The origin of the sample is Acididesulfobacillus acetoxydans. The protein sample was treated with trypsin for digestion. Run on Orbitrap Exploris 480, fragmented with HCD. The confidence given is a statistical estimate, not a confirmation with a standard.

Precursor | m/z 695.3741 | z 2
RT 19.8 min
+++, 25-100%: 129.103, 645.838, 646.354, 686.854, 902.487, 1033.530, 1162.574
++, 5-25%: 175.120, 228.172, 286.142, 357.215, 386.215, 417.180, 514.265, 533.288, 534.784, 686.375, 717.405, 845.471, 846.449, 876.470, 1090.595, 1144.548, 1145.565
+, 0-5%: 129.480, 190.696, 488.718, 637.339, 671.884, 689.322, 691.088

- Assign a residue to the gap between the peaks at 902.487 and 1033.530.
  Measured gap 131.043 versus residue mass 131.040: a match to methionine (M).

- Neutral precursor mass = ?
  Result 1388.734 Da; calc: (m/z − 1.00728) × 2.

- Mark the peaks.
  y11 = 1162.574; y9 = 902.487; y10 = 1033.530; y12++ = 645.838; precursor-NH3++ = 686.854; y7 = 717.405; y4 = 386.215; b2 = 228.172; y5 = 533.288; b3 = 357.215; precursor-H2O++ = 686.375; y8 = 845.471; y1 = 175.120; y11-NH3 = 1145.565; y11-H2O = 1144.548

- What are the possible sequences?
  VKEMGQALFGPGR
Confidence: 99%

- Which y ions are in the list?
  y1, y4, y5, y7, y8, y9, y10, y11 and y12.